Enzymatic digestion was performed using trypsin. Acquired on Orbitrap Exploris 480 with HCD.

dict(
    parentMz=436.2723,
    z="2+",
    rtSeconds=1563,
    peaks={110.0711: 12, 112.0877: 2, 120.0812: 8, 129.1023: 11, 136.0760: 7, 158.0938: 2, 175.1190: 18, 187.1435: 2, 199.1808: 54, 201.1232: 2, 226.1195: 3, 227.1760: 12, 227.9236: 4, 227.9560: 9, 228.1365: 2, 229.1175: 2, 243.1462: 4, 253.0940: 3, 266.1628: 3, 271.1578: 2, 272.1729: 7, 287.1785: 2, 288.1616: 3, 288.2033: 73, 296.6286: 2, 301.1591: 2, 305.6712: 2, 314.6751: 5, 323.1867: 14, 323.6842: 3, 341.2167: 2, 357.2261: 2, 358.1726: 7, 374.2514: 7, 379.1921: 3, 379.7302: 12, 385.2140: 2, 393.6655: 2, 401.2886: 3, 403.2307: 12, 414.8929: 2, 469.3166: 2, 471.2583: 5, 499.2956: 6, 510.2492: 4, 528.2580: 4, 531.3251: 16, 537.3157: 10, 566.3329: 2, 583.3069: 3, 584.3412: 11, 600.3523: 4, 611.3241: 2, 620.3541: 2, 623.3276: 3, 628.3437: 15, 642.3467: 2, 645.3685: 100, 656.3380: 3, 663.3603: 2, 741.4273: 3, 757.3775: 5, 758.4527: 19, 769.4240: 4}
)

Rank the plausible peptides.
LINKDIR
Reliability: almost certain, 99%

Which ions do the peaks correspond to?
m/z 645.3685: y5
m/z 288.2033: y2
m/z 199.1808: a2
m/z 758.4527: y6
m/z 175.1190: y1
m/z 531.3251: y4
m/z 628.3437: y5-NH3
m/z 323.1867: y5 2+
m/z 379.7302: y6 2+
m/z 227.1760: b2
m/z 403.2307: y3
m/z 584.3412: b5
m/z 358.1726: internal NKD
m/z 471.2583: internal INKD
m/z 314.6751: y5-NH3 2+
m/z 243.1462: internal NK
m/z 266.1628: y4 2+
m/z 741.4273: y6-NH3
m/z 566.3329: b5-H2O
m/z 341.2167: b3
m/z 158.0938: y1-NH3
m/z 201.1232: internal DI-CO
m/z 112.0877: imm. R-NH3
m/z 469.3166: b4
m/z 229.1175: internal DI
m/z 228.1365: internal IN